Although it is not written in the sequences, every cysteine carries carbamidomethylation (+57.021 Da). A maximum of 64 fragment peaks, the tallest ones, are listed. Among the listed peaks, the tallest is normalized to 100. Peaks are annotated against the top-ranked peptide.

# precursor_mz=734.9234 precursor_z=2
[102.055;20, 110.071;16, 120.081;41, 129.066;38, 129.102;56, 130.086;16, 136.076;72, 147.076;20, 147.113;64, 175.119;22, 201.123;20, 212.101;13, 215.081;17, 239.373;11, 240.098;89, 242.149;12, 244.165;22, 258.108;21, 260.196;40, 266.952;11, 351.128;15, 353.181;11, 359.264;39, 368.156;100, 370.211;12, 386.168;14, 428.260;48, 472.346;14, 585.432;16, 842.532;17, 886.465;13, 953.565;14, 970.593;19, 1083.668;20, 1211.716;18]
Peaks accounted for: b3-H2O = 368.156, b2-H2O = 240.098, y1 = 147.113, y1-H2O = 129.102, y2 = 260.196, y3 = 359.264, b2 = 258.108, y9 = 1083.668, a1 = 102.055, y8 = 970.593, y7 = 842.532, y5 = 585.432, y1-NH3 = 130.086, y4 = 472.346, y8-NH3 = 953.565, b3 = 386.168, int QL = 242.149
Leading candidate: EQQLQQELLVLK
Confidence: almost certain
Elemental formula: C65H113N17O21; Calculated monoisotopic mass: 1467.8297 Da; Precursor error: +1.7 ppm; Cleavages seen: 9 of 11; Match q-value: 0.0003; Species: Mus musculus; Precursor neutral mass: 1467.832 Da

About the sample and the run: Biological source: Mus musculus. Experimental condition: material: whole brain lysate immunoprecipitate; treatment: anti-Gαo IP, GDP; dose: 100 µM nucleotide; extract: gel plug in-gel tryptic digest. Peptides were generated by digestion with trypsin. The spectra were recorded on Q Exactive Plus.